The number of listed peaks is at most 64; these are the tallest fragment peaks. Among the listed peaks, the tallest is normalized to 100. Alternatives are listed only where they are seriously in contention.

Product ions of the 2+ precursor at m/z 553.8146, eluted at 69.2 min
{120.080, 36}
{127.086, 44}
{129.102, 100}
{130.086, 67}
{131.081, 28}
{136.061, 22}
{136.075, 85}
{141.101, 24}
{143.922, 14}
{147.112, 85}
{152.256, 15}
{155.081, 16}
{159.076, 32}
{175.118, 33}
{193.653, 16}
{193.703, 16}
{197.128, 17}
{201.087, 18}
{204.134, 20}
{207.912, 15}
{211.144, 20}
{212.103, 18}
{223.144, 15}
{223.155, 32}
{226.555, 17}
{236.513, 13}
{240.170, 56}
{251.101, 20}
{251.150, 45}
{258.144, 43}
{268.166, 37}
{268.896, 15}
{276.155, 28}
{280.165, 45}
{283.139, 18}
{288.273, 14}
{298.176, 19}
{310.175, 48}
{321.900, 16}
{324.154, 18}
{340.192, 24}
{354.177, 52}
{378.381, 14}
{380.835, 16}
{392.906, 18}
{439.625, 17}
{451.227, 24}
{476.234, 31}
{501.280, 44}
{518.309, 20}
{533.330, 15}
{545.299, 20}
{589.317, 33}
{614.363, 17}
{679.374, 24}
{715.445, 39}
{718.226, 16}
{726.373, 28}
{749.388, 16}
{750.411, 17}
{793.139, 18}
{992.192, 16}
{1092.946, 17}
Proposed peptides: {"(+26.02)-QLLHLAEEK": "85%"}
PTMs: an acetaldehyde adduct on the N-terminus
Monoisotopic mass: 1105.6132 Da
Error: +1.3 ppm
Share of listed intensity explained: 39%
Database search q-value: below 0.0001
From protein: Vigilin (HDLBP, Q00341)
Location: 715-723
Order taken from the database: A6-E7
Peak labels: 127.086 [a1], 129.102 [y1-H2O], 130.086 [y1-NH3], 147.112 [y1], 155.081 [b1], 240.170 [a2], 258.144 [y2-H2O], 268.166 [b2], 276.155 [y2], 451.227 [int HLAE], 476.234 [y4], 501.280 [b4-NH3], 518.309 [b4], 545.299 [parent-NH3 2+], 589.317 [y5], 614.363 [b5-NH3], 726.373 [y6]

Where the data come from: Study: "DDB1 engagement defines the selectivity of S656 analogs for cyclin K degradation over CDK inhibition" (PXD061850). The sample was prepared from Homo sapiens. Recorded for this sample: strain: OCI-AML5; material: cells. The peptides come from proteins digested with trypsin. Spectra from Q Exactive HF, fragmentation method HCD.